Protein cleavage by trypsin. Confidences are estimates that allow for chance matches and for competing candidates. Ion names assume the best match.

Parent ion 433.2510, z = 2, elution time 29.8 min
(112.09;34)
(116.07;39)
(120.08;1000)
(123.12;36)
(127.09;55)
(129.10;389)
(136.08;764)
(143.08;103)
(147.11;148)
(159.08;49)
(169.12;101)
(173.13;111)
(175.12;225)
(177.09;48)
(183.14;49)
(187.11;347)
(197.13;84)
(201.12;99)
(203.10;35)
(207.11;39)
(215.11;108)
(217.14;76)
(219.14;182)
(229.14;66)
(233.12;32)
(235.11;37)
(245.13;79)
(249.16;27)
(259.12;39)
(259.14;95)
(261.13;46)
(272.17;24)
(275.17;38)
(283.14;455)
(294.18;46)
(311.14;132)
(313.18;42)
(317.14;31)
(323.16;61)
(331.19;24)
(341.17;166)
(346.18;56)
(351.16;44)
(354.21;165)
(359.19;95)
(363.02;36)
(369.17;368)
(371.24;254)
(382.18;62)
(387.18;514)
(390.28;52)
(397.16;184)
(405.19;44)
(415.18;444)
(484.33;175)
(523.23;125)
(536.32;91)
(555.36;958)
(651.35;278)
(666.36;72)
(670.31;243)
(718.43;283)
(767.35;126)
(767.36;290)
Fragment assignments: 175.12 (y(1)), 371.24 (y(3)), 484.33 (y(4)), 555.36 (y(5)), 718.43 (y(6)), 311.14 (b(2)), 382.18 (b(3)), 354.21 (y(3)-NH3), 283.14 (a(2)), 197.13 (internal PV), 207.11 (internal YA-CO), 235.11 (internal YA), 112.09 (immonium R-NH3), 120.08 (immonium F), 136.08 (immonium Y)
Sequence: FYALPVR
Match confidence: 99%
Mods: none
Calculated monoisotopic mass: 864.4858 Da
Explained intensity: 44%
Bonds covered: 5 of 6
Observed mass: 864.487 Da
Residues the ladder does not order: P5-V6